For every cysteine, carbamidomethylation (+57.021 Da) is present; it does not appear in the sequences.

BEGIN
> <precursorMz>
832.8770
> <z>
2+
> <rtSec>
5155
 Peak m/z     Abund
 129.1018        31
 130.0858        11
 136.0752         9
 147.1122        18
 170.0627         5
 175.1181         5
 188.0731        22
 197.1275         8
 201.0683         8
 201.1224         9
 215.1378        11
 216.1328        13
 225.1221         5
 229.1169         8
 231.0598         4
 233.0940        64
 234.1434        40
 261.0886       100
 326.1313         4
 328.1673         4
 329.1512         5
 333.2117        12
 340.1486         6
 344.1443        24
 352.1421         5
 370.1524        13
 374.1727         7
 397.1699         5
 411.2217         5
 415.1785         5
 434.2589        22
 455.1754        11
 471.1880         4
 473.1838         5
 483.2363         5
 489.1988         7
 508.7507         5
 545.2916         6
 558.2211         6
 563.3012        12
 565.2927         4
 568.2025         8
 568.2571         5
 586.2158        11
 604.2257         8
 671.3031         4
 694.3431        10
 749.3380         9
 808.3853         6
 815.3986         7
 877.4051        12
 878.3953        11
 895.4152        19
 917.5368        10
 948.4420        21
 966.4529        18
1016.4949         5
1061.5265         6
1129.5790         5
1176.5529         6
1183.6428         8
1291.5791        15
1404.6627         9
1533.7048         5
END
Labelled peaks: 261.0886: b2, 233.0940: a2, 234.1434: y2, 129.1018: y1-H2O, 434.2589: y4, 948.4420: y9-H2O, 895.4152: y8, 147.1122: y1, 966.4529: y9, 1291.5791: y12, 216.1328: y2-H2O, 877.4051: y8-H2O, 563.3012: y5, 333.2117: y3, 878.3953: y8-NH3, 586.2158: b5, 455.1754: int(EIDD(-18.01)), 130.0858: y1-NH3, 694.3431: y6, 201.1224: int(TV), 1404.6627: y13, 229.1169: int(ID), 568.2025: b5-H2O, 374.1727: b3, 489.1988: b4, 545.2916: y5-H2O, 1176.5529: y11, 1061.5265: y10-H2O, 808.3853: y7, 558.2211: a5, 1533.7048: y14, 397.1699: int(DD(-18.01)LA), 471.1880: b4-H2O, 326.1313: int(IDD(-18.01))
Proposed peptides:
- MEIDD(-18.01)LASNMETVSK (about even, 50%)
- MEIDDLAS(-18.01)NMETVSK (less likely, 15%)
The peaks do not settle the modification site.

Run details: The biological material was derived from Mus musculus. The study examines how pancreatic cancer-induced cachexia changes the active kinome of skeletal muscle. Mice received orthotopic pancreatic cancer cells or a sham surgery. Quadriceps muscle was collected when tumour-bearing mice showed cachexia and was profiled by kinase inhibitor bead enrichment and LC-MS/MS. Recorded for this sample: strain: C57BL/6J; material: quadriceps muscle; extract: multiplexed kinase inhibitor bead enrichment. Digestion: trypsin. MS instrument: Q Exactive HF | fragmentation: HCD.